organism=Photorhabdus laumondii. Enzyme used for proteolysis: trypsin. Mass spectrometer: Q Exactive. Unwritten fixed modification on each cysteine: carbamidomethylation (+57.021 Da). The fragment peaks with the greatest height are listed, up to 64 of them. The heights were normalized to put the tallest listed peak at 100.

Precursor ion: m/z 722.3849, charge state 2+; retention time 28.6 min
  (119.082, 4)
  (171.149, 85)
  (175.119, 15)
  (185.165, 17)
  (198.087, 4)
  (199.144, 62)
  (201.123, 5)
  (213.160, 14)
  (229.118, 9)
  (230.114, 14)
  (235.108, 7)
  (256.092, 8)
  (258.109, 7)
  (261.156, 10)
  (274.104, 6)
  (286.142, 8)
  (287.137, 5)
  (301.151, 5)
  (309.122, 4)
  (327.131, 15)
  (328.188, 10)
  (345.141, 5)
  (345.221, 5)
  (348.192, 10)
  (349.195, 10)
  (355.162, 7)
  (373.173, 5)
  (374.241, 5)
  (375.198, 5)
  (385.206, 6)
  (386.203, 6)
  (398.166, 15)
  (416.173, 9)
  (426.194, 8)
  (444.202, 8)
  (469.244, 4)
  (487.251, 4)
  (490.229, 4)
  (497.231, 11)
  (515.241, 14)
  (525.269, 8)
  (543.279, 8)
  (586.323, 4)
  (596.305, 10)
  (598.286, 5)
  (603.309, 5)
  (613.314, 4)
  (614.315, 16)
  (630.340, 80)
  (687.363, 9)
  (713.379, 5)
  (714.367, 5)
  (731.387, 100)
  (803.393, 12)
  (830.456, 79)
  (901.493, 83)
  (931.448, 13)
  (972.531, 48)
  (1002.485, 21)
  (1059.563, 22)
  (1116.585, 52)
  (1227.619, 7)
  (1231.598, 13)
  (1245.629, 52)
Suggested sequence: VVEGSAAVTPGMAVR
Conf.: secure, 99%
Modifications: none
Molecular formula: C61H106N18O20S
Precursor error: +0.1 ppm
Intensity explained: 74%
Cleavages seen: 10 of 14
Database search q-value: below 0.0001
Observed mass: 1442.755 Da
Fragment matches: y1 175.119; y3 345.221; y6 630.340; y7 731.387; y8 830.456; y9 901.493; y10 972.531; y11 1059.563; y12 1116.585; y13 1245.629; b2 199.144; b3 328.188; b4 385.206; b6 543.279; b7 614.315; b8 713.379; y6-NH3 613.314; y7-NH3 714.367; y13-H2O 1227.619; b6-H2O 525.269; b7-H2O 596.305; a2 171.149; a7 586.323; internal-VT 201.123; internal-VE 229.118; internal-SAA 230.114; internal-EGS-H2O 256.092; internal-EGS 274.104; internal-VEG 286.142; internal-GSAA 287.137; internal-EGSA 345.141; internal-VEGS 373.173
Probably mixed in: IVTQAQAEIDAER, 2+, precursor 722.38. Ions: b2 213.160; y3 375.198; y4 490.229; y5 603.309; y7 803.393; y8 931.448; y9 1002.485; y11 1231.598